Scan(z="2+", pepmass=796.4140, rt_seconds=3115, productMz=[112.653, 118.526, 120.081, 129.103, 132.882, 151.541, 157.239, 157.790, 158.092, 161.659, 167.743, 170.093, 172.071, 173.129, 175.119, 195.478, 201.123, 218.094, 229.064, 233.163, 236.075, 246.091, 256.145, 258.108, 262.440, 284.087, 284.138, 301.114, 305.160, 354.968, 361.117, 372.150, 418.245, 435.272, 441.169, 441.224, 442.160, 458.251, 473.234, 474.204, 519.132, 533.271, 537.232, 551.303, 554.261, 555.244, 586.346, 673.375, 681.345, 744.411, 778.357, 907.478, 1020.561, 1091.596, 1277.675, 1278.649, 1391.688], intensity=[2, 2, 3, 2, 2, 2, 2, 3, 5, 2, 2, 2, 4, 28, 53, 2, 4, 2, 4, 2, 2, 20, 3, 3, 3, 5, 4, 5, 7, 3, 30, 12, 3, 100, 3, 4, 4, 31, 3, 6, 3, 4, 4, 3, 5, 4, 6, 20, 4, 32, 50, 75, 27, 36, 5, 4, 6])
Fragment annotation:
175.12	y1 +R
458.25	y3 +PW
586.35	y4 +K
673.38	y5 +S
744.41	y6 +A
907.48	y7 +Y
1020.56	y8 +I
1091.60	y9 +A
1277.68	y11 +GE
1391.69	y12 +N
201.12	b2 +SI
158.09	y1-17
441.22	y3-17
554.26	b6-18
555.24	b6-17
173.13	a2
172.07	NG internal
256.15	PW-28 internal
258.11	GEA internal
284.14	PW internal
301.11	NGE internal
372.15	NGEA internal
Proposed peptide: SINGEAIYASKPWR [near certain]
Error: -1.3 ppm | Protein match: Tissue alpha-L-fucosidase (FUCA1, P04066) | Precursor neutral mass: 1590.813 Da | Residues the ladder does not order: S1-I2, G4-E5, P12-W13

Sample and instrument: Organism of origin: Homo sapiens. Precursors were fragmented using HCD.